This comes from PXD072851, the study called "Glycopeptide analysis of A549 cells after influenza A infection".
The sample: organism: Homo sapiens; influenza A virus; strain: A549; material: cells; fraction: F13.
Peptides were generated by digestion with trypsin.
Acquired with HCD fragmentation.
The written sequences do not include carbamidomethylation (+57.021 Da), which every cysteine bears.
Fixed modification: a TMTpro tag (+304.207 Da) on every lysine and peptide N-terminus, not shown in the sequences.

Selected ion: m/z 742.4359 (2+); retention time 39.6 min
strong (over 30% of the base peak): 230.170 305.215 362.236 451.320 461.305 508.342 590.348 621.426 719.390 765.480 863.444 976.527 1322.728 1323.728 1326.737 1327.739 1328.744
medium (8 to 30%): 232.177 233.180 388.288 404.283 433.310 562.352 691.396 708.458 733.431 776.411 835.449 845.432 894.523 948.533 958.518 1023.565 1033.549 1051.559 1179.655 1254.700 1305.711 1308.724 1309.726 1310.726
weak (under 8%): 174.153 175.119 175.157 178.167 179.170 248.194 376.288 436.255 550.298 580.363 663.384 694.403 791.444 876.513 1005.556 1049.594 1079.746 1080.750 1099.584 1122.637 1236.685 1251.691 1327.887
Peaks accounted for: y1 +K 451.32; y2 +G 508.34; y3 +I 621.43; y4 +S 708.46; y5 +G 765.48; y6 +E 894.52; y7 +E 1023.57; y8 +V 1122.64; b1 +G 362.24; b2 +V 461.31; b3 +E 590.35; b4 +E 719.39; b5 +G 776.41; b6 +S 863.44; b7 +I 976.53; b8 +G 1033.55; y6-H2O 876.51; y7-H2O 1005.56; b6-H2O 845.43; b7-H2O 958.52; a2 433.31; a3 562.35; a4 691.40; a6 835.45; a7 948.53; prec-H2O 2+ 733.43; intact tag 305.22
Proposed peptide: GVEEGSIGK
P(correct): 0.99
Theoretical neutral mass: 1482.8539 Da
Error: +2.3 ppm
Intensity explained: 52%
Protein match: Polymerase acidic protein (PA, A0A8F9WB49)
Location: 643-651
Order not fixed by the main ion series: none